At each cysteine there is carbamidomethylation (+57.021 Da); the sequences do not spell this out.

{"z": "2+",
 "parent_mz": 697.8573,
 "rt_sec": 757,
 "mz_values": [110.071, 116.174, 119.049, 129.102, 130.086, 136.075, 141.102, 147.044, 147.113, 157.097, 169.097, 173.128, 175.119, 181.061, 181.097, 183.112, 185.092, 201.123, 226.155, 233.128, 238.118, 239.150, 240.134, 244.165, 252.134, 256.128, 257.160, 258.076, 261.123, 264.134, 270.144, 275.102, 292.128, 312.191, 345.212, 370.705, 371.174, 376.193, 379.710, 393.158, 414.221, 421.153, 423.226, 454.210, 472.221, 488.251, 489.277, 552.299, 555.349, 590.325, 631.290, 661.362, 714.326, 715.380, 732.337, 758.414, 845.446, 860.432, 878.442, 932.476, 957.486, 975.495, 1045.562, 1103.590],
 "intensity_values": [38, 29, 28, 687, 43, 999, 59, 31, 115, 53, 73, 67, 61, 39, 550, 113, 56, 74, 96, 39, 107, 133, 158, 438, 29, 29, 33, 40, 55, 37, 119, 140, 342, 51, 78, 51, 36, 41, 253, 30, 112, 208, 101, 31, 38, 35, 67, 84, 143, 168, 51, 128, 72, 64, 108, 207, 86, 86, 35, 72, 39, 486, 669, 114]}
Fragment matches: 147.113 -> y1, 244.165 -> y2, 345.212 -> y3, 555.349 -> y5, 715.380 -> y6, 878.442 -> y7, 975.495 -> y8, 488.251 -> y8^2+, 1103.590 -> y9, 552.299 -> y9^2+, 292.128 -> b2, 129.102 -> y1-18, 130.086 -> y1-17, 226.155 -> y2-18, 860.432 -> y7-18, 957.486 -> y8-18, 275.102 -> b2-17, 264.134 -> a2, 312.191 -> int PLT, 371.174 -> int CPL, 421.153 -> int PYC, 472.221 -> int CPLT, 631.290 -> int PYCPL, 732.337 -> int PYCPLT, 136.075 -> imm(Y)
Rank 1: YQKPYCPLTPK (0.90)
PTMs: only the fixed ones | Molecular formula: C65H99N15O17S | Precursor mass error: -4.6 ppm | Matched intensity: 53% | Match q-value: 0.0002 | From protein: Acetylornithine aminotransferase (argD, A3DGK8) | Location: 155-165 | Taxon: Acetivibrio thermocellus

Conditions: Sample conditions: organism: SEM1b microbial consortium (Ruminiclostridium thermocellum, Coprothermobacter proteolyticus, Methanothermobacter thermautotrophicus and others); material: cells from culture; medium: spruce cellulose medium; time: 13 h. Protease for the digest: trypsin. The spectra come from Q Exactive, and fragmentation was by HCD.